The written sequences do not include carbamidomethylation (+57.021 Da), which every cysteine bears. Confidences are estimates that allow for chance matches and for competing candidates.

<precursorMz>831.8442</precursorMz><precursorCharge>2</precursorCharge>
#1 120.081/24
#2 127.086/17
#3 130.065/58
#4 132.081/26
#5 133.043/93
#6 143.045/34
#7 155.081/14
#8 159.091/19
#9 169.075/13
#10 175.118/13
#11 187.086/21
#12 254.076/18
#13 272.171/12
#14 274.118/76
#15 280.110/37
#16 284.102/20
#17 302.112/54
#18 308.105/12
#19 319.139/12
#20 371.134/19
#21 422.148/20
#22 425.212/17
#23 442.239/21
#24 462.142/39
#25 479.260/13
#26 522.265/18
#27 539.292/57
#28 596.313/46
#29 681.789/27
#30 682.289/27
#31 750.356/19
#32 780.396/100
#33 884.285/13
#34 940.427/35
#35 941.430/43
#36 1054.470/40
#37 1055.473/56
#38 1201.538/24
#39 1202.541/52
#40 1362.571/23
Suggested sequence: DWCFNCP[Oxidation]AGPP[Oxidation]GPR - likely
Neutral mass: 1661.674 Da
Peak identities: 120.081 imm F, 127.086 int GP-CO, 133.043 imm C(cam), 155.081 int GP, 159.091 imm W, 175.118 y1, 272.171 y2, 274.118 a2, 280.110 int CF-CO, 284.102 b2-H2O, 302.112 b2, 308.105 int CF, 422.148 int CFN, 425.212 y4-NH3, 442.239 y4, 462.142 b3, 522.265 y5-NH3, 539.292 y5, 596.313 y6, 780.396 y8, 940.427 y9, 1054.470 y10, 1201.538 y11

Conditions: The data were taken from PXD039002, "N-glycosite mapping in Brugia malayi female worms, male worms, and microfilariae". The material is from Brugia malayi. Proteins were cut into peptides with trypsin. Instrument | Q Exactive.